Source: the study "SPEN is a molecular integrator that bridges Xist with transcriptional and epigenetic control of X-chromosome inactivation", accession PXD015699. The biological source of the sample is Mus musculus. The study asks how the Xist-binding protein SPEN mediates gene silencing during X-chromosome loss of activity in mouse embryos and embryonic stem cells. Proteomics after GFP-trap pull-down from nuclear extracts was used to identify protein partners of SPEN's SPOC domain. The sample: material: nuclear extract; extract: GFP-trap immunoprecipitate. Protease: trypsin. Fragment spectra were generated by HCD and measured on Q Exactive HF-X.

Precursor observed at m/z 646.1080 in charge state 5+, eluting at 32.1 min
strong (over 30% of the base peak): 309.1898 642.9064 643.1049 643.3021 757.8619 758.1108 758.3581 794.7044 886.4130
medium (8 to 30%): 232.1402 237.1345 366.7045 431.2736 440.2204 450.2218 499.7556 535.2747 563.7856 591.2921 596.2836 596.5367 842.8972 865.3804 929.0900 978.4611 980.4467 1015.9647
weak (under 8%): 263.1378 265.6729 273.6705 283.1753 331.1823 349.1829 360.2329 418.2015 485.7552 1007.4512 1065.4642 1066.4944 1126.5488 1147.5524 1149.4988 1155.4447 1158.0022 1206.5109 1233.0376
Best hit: unknown